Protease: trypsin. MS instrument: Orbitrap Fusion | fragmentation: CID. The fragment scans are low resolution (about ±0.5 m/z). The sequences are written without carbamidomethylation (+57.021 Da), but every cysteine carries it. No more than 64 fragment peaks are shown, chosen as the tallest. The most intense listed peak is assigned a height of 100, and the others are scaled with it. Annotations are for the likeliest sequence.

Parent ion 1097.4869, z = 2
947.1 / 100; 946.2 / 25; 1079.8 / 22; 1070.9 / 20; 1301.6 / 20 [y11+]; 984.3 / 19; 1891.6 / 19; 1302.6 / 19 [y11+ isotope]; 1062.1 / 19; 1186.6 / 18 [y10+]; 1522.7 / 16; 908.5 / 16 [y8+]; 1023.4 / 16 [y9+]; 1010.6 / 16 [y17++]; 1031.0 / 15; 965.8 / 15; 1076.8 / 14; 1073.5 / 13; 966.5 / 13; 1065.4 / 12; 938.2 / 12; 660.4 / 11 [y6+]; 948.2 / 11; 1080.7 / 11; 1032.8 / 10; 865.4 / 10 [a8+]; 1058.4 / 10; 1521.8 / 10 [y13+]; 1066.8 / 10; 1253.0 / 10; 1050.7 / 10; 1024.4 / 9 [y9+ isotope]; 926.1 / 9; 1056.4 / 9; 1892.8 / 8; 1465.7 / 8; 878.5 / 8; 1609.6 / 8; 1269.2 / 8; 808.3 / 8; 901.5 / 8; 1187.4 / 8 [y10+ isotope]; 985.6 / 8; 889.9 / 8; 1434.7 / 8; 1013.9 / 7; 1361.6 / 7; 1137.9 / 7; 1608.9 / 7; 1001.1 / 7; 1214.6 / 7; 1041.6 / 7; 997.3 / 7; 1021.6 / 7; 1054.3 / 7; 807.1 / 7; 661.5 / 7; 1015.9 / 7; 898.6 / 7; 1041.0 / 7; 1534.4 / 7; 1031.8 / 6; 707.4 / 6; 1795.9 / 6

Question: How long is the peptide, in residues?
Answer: The peptide is 19 residues long.

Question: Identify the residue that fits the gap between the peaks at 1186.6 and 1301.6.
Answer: The distance between the peaks is 115.0, which fits the residue mass of aspartate (D), 115.0.

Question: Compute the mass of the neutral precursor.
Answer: Neutral mass: 2192.959 Da; formula: (m/z − 1.00728) × 2.

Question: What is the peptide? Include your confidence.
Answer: SSQPWSGYDYDTFADDIAR (prob. 0.99)

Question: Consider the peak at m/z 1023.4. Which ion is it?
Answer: The peak at m/z 1023.4 comes from y9+, that is, the last 9 residues (DTFADDIAR), charge 1+.

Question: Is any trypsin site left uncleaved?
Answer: None present.

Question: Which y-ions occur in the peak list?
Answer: y6, y8, y9, y10, y11, y13 and y17.